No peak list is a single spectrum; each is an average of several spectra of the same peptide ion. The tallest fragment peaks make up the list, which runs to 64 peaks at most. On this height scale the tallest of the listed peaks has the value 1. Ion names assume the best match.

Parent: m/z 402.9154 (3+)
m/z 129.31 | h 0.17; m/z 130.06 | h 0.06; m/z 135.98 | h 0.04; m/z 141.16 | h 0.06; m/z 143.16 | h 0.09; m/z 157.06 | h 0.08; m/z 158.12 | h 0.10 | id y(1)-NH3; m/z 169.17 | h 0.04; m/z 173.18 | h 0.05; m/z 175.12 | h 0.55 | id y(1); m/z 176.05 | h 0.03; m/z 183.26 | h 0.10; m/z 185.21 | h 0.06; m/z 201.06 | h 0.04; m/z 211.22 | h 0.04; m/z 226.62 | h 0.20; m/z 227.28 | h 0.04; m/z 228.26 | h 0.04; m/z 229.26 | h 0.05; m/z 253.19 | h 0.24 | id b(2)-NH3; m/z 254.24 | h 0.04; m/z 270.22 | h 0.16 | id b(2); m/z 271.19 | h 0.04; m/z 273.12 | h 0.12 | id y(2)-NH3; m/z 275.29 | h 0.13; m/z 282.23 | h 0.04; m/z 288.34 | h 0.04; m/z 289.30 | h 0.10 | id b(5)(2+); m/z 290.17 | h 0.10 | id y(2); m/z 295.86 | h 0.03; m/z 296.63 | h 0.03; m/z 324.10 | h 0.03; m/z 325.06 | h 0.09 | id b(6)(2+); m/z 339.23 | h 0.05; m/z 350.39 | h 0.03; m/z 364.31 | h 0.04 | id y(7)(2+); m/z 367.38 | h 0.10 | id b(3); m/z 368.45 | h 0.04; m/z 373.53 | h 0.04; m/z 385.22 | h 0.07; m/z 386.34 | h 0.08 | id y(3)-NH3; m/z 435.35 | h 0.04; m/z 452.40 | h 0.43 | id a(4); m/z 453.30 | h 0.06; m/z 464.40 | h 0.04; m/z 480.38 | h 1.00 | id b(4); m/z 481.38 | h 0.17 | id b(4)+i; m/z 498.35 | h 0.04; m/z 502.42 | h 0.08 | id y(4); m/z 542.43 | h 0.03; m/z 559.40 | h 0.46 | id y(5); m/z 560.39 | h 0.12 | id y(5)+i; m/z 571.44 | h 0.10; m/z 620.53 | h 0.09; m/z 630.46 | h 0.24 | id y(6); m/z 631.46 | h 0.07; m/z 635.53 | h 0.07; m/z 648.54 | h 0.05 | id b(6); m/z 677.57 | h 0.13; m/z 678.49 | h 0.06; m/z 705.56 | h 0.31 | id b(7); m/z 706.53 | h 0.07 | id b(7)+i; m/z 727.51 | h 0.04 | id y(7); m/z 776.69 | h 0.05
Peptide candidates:
1. IRPLPAGVLDR (almost certain)
Modified residues: none
Chemical formula: C54H95N17O14
Matched intensity: 64%
Cleavages seen: 8 of 10
Order not shown by the fragments: I1-R2, V8-L9

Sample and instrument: Origin (species): Zea mays. Fragmentation was done with HCD. MS2 resolution: low (0.5 m/z tolerance).